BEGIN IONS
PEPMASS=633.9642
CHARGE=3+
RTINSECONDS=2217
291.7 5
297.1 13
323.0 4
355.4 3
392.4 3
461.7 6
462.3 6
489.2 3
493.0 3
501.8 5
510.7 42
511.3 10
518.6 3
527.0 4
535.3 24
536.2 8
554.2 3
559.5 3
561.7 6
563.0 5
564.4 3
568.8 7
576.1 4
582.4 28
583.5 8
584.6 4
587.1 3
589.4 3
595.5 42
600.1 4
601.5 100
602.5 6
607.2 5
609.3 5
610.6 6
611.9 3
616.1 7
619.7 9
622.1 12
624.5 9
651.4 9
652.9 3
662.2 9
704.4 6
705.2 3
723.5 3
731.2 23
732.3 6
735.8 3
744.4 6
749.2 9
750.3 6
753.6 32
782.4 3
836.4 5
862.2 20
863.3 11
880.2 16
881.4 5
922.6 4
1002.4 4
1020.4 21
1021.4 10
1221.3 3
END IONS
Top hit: RAS(+79.97)PGLSMPSS(+79.97)SPPIKK, 0.60; or RAS(+79.97)PGLSMPSSS(+79.97)PPIKK, 0.25; or RAS(+79.97)PGLSMPS(+79.97)SSPPIKK, 0.15
Organism: Mus musculus
What each peak is, assuming the first: 291.7 = y5++ | 297.1 = b3-H3PO4 | 461.7 = y9-H3PO4++ | 489.2 = b9++ | 510.7 = y9++ | 582.4 = y5 | 583.5 = y5 isotope | 601.5 = precursor-H3PO4+++ | 616.1 = b11++ | 619.7 = y11++ | 662.2 = b6 | 704.4 = y14-H3PO4++ | 731.2 = b7-H2O | 732.3 = b7-H2O isotope | 749.2 = b7 | 750.3 = b7 isotope | 753.6 = y14++ | 782.4 = b8-H3PO4 | 836.4 = y7 | 862.2 = b8-H2O | 863.3 = b8-H2O isotope | 880.2 = b8 | 881.4 = b8 isotope | 1002.4 = y9-H2O | 1020.4 = y9 | 1021.4 = y9 isotope

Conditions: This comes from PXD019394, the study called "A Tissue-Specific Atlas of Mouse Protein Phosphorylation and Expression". organism=Mus musculus. Sample conditions: run type: fraction series; material: testis; extract: phosphopeptides, SCX-IMAC enrichment; fraction: 10. The sample was digested using trypsin. Instrument: LTQ Orbitrap; fragmentation: CID. Low-resolution MS/MS; allow 0.5 m/z on fragment masses.